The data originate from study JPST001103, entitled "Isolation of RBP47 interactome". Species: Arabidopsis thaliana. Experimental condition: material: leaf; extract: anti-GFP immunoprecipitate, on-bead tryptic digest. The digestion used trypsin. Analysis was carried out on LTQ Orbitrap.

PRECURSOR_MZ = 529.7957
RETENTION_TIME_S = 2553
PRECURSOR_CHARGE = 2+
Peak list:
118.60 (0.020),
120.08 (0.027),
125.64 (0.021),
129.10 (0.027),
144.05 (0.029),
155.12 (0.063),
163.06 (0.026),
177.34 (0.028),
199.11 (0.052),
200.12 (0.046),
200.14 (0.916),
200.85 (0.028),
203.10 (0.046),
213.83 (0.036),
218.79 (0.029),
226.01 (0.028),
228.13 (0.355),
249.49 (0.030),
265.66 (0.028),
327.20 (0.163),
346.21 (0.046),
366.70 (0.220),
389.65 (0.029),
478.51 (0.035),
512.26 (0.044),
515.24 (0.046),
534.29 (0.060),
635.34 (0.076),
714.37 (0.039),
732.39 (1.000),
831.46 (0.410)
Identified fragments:
129.10	y1-18
199.11	int PT
200.14	a2
228.13	b2
327.20	b3
346.21	y4
366.70	y8^2
515.24	int PTSTGA
534.29	y6
635.34	y7
714.37	y8-18
732.39	y8
831.46	y9
Proposed peptides:
1. NIVPTSTGAAK - 99%
Mods: none
Molecular formula: C45H79N13O16
Calculated monoisotopic mass: 1057.5768 Da
Matched intensity: 85%
Neutral mass: 1057.577 Da